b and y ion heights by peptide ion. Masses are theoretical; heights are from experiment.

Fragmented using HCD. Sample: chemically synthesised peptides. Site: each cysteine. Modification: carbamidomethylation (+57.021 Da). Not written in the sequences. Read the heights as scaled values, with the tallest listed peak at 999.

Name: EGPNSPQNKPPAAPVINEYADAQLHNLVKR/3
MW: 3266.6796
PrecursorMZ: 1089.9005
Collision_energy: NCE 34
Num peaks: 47
175.119 662 y1
187.071 50 b2
284.124 45 b3
303.214 282 y2
383.738 52 y6++
398.167 66 b4
402.282 282 y3
440.280 82 y7++
485.199 238 b5
504.309 48 y8++
515.366 220 y4
539.828 435 y9++
582.252 49 b6
597.341 114 y10++
609.299 73 b12++
629.409 608 y5
632.860 151 y11++
644.818 125 b13++
710.310 113 b7
714.391 235 y12++
742.878 152 b15++
766.468 753 y6
778.913 75 y13++
824.353 105 b8
835.934 129 y14++
856.442 67 b17++
879.552 504 y7
892.476 264 y15++
952.448 255 b9
990.537 419 y17++
1007.611 357 y8
1049.501 94 b10
1078.648 834 y9
1110.100 140 y20++
1158.627 999 y21++
1193.675 526 y10
1217.591 79 b12
1222.674 69 y22++
1264.712 710 y11
1288.628 276 b13
1392.251 101 y25++
1427.775 493 y12
1484.749 94 b15
1556.818 213 y13
1670.861 324 y14
1783.945 151 y15
1980.066 64 y17

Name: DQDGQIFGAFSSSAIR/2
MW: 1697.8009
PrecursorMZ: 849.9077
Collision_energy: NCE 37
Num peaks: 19
175.119 222 y1
244.093 386 b2
288.203 28 y2
359.120 160 b3
359.240 39 y3
416.141 96 b4
446.272 49 y4
533.304 82 y5
544.200 90 b5
620.336 158 y6
657.284 33 b6
767.405 217 y7
838.442 118 y8
895.463 637 y9
1042.532 999 y10
1155.616 394 y11
1283.674 39 y12
1340.696 79 y13
1455.723 64 y14

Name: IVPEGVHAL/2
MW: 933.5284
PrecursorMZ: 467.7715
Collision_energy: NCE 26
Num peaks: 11
132.102 12 y1
203.139 22 y2
213.160 160 b2
340.198 53 y3
361.695 999 y7++
411.229 13 y8++
439.266 4 y4
496.288 64 y5
625.330 46 y6
722.383 602 y7
821.452 7 y8

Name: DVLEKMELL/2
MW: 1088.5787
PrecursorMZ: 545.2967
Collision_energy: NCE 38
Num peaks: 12
132.102 999 y1
215.103 795 b2
245.186 449 y2
328.187 251 b3
374.229 39 y3
457.229 164 b4
585.324 93 b5
633.364 273 y5
716.365 249 b6
762.407 132 y6
845.407 198 b7
875.491 111 y7

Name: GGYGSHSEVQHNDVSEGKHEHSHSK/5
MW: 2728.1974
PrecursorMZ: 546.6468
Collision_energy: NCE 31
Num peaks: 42
115.050 993 b2
147.113 188 y1
229.622 29 y4++
234.145 465 y2
278.114 140 b3
298.151 43 y5++
349.509 153 y9+++
362.672 64 y6++
371.204 104 y3
380.500 40 b11+++
388.154 38 b8++
421.534 121 y11+++
431.202 797 y7++
454.557 48 y12+++
456.857 81 b13+++
458.236 227 y4
523.760 514 y9++
530.913 71 y14+++
570.247 245 b11++
576.600 575 y15+++
588.281 200 y10++
595.295 453 y5
619.286 159 y16+++
631.797 999 y11++
652.309 224 y17+++
669.296 793 b19+++
681.331 423 y12++
684.782 342 b13++
695.323 157 y18+++
712.311 54 b20+++
724.334 821 y19+++
724.337 821 y6
734.316 89 b14++
738.845 405 y13++
770.020 171 y20+++
777.832 53 b15++
795.866 506 y14++
818.038 146 y22+++
861.396 176 y7
864.396 156 y15++
874.369 51 b9
1002.428 47 b10

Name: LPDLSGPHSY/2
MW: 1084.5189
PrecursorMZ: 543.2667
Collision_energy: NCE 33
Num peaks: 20
182.081 46 y1
211.144 87 b2
269.113 120 y2
326.171 253 b3
380.685 4 y7++
406.172 59 y3
409.214 66 b8++
439.255 25 b4
452.730 33 b9++
486.725 999 y9++
503.225 88 y4
526.287 13 b5
560.246 168 y5
583.309 17 b6
647.278 327 y6
680.361 15 b7
760.362 224 y7
817.420 21 b8
875.389 391 y8
972.442 220 y9

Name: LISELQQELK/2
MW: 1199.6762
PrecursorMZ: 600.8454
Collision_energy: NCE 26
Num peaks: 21
147.113 34 y1
227.175 280 b2
260.197 28 y2
314.207 36 b3
379.724 8 y6++
389.239 19 y3
443.250 36 b4
444.245 5 y7++
487.761 60 y8++
517.298 43 y4
544.303 41 y9++
556.334 13 b5
645.357 84 y5
684.393 8 b6
758.441 105 y6
812.451 6 b7
887.483 71 y7
941.494 13 b8
974.515 999 y8
1054.578 8 b9
1087.599 36 y9

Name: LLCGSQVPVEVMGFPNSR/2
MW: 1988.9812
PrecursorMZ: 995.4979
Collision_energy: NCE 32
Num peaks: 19
175.119 54 y1
227.175 36 b2
262.151 16 y2
387.206 44 b3
444.228 12 b4
473.247 208 y4
620.315 18 y5
659.318 52 b6
677.337 75 y6
758.387 103 b7
808.377 104 y7
855.439 13 b8
907.445 81 y8
1036.488 64 y9
1135.556 16 y10
1232.609 999 y11
1331.678 93 y12
1459.736 17 y13
1603.790 18 y15

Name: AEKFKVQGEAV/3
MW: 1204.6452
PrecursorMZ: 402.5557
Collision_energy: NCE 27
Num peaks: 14
118.086 999 y1
189.123 124 y2
201.087 454 b2
329.182 77 b3
416.240 53 b7++
444.751 188 b8++
476.250 177 b4
509.272 220 b9++
544.790 264 b10++
604.345 71 b5
703.414 84 b6
831.472 80 b7
888.494 410 b8
1017.536 128 b9

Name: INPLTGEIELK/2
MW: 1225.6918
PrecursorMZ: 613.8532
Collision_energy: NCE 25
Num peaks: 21
147.113 10 y1
228.134 247 b2
260.197 20 y2
325.187 25 b3
389.239 8 y3
395.221 2 y7++
438.271 17 b4
500.290 999 y9++
502.324 10 y4
539.319 12 b5
557.311 86 y10++
596.340 7 b6
631.366 6 y5
688.388 84 y6
725.383 3 b7
789.435 172 y7
902.519 41 y8
967.509 4 b9
999.572 527 y9
1080.594 2 b10
1113.615 16 y10

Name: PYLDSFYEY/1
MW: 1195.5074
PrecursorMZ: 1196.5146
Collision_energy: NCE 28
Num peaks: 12
261.123 410 b2
374.207 260 b3
474.187 53 y3
489.234 999 b4
576.266 264 b5
621.255 17 y4
708.288 10 y5
723.335 299 b6
886.398 173 b7
936.399 21 y7
1015.441 210 b8
1099.462 7 y8

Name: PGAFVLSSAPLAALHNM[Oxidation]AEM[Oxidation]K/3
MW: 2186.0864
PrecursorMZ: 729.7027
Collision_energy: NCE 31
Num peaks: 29
147.113 74 y1
155.081 402 b2
226.119 999 b3
294.148 167 y2
373.187 792 b4
446.686 87 y7++
472.255 467 b5
494.228 38 y4
538.747 26 y9++
574.265 75 y10++
585.340 157 b6
672.372 40 b7
679.334 496 y12++
714.852 125 y13++
755.306 126 y6
758.368 149 y14++
801.884 376 y15++
830.441 126 b9
858.426 412 y16++
892.365 236 y7
907.961 131 y17++
981.495 92 y18++
1005.449 149 y8
1040.578 36 b11
1076.486 190 y9
1147.523 167 y10
1260.608 27 y11
1357.660 313 y12
1515.729 27 y14

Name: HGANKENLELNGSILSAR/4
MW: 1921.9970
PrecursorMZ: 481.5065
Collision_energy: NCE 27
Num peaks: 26
175.119 72 y1
195.088 18 b2
223.640 93 y4++
246.156 61 y2
266.125 8 b3
280.182 38 y5++
319.156 9 b6++
333.188 533 y3
380.168 22 b4
407.539 10 b11+++
426.546 29 b12+++
432.720 30 b8++
446.272 999 y4
455.557 12 b13+++
497.241 143 b9++
553.783 144 b10++
559.356 220 y5
610.805 60 b11++
639.315 120 b12++
646.388 44 y6
682.831 169 b13++
703.410 38 y7
739.373 33 b14++
751.348 9 b7
864.432 23 b8
993.475 20 b9

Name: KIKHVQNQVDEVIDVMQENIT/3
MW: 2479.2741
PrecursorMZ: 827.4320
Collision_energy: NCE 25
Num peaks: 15
120.066 135 y1
233.150 140 y2
488.788 63 b8++
538.322 115 b9++
595.836 97 b10++
660.357 182 b11++
709.891 406 b12++
766.433 286 b13++
823.947 554 b14++
873.481 999 b15++
939.001 679 b16++
1003.030 417 b17++
1067.552 395 b18++
1124.573 899 b19++
1181.115 83 b20++